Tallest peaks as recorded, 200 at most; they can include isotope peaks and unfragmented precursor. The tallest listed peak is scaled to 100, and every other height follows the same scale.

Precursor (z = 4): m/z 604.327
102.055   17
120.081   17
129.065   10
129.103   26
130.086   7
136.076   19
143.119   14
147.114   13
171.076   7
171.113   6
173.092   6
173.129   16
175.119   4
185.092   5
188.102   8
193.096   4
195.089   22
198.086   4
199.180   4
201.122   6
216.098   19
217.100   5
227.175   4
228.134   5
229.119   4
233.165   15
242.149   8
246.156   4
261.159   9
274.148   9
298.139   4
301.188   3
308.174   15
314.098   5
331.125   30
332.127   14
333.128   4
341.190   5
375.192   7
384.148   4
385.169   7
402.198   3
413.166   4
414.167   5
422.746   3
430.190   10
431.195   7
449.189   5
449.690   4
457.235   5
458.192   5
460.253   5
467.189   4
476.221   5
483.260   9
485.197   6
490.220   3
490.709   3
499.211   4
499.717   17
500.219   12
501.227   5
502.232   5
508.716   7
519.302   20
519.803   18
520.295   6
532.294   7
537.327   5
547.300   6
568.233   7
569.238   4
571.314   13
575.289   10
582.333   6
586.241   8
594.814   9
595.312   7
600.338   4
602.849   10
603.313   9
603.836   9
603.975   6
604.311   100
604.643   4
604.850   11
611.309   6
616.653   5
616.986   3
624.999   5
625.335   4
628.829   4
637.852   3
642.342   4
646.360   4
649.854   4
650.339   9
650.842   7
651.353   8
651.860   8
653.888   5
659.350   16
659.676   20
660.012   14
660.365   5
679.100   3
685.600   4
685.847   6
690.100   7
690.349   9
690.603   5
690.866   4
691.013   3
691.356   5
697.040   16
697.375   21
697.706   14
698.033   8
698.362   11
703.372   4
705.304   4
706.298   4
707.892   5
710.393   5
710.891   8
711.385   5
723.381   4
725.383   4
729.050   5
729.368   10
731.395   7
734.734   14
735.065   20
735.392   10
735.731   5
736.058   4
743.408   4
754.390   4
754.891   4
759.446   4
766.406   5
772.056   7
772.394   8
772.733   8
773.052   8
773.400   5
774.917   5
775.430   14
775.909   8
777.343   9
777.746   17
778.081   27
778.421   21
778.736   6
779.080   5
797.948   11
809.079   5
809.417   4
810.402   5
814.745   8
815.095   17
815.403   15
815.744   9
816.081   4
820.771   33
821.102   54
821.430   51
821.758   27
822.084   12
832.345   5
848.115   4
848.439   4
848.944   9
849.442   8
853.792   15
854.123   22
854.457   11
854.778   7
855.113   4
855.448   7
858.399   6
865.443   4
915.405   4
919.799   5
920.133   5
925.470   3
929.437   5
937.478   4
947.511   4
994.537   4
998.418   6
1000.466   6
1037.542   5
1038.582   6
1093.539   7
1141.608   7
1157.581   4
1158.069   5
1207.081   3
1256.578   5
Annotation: 147.114 (y1), 341.190 (y3), 483.260 (y5), 582.333 (y6), 729.368 (y7), 858.399 (y8), 929.437 (y9), 1000.466 (y10), 642.342 (y13²⁺), 195.089 (b2), 308.174 (b3), 594.814 (b12²⁺), 651.353 (b13²⁺), 707.892 (b14²⁺), 743.408 (b15²⁺), 1037.542 (b21²⁺), 129.103 (y1-H2O), 130.086 (y1-NH3), 865.443 (y9-CH4SO), 725.383 (y15-H2O²⁺), 102.055 (imm(E)), 595.312 (b12²⁺+i), 651.860 (b13²⁺+i)
Hits:
- GHIPEKDGILAGLLAAEM[Oxidation]VAAHGK (0.90)
PTMs: oxidation on M18; Formula: C106H176N30O32S; Calculated monoisotopic mass: 2413.2788 Da; Matched intensity: 12%; Cleavages seen: 13 of 23; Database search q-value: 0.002; Protein: Phosphoglucomutase (SAMN02745219_02185, A0A1M6I1P1); Position in protein: 344-367; Precursor neutral mass: 2413.279 Da

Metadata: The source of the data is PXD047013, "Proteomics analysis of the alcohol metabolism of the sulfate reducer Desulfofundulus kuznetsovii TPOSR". Material from Desulfofundulus sp. TPOSR was analysed. Peptides were produced with trypsin as the protease. Instrument: Orbitrap Exploris 480, HCD.